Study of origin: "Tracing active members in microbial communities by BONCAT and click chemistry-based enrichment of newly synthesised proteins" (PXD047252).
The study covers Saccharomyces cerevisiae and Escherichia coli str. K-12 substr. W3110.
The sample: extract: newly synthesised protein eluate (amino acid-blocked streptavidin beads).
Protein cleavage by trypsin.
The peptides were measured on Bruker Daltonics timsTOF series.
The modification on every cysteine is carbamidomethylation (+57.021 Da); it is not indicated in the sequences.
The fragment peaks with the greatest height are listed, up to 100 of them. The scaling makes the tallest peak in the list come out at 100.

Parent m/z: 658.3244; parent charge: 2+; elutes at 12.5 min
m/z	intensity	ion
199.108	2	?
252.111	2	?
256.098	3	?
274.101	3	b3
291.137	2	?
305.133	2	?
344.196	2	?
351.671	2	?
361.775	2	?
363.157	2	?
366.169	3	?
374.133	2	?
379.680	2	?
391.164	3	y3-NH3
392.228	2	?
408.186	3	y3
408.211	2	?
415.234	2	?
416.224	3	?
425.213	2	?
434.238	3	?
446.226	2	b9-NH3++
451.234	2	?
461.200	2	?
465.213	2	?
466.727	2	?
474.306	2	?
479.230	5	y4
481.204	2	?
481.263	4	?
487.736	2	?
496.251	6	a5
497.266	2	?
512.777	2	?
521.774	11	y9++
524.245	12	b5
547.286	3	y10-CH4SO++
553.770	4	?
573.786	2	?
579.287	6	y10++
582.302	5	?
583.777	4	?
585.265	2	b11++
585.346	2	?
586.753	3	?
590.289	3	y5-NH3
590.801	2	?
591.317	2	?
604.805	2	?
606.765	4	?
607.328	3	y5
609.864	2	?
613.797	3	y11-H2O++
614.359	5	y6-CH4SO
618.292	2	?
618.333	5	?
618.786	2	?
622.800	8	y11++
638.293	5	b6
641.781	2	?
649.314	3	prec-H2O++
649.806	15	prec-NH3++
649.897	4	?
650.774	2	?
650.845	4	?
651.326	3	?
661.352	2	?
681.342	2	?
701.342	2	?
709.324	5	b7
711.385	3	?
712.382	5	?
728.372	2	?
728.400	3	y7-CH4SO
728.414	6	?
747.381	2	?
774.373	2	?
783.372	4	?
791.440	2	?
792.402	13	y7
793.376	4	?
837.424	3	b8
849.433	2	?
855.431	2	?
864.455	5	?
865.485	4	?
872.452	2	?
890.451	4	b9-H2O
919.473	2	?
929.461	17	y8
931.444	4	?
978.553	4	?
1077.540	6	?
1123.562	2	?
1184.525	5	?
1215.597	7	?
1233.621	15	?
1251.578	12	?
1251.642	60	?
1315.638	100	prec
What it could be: {"ASDLHNAKANM(+15.99)K": 0.99}
Modifications: oxidation on M11
Calculated mass: 1314.6350 Da
Precursor error: -0.6 ppm
Bonds covered: 10 of 11
Protein: Aspartate carbamoyltransferase catalytic subunit (pyrB, P0A788)
Protein positions: 252-263
Organism: Escherichia coli
Stretches of unproven order: N10-M11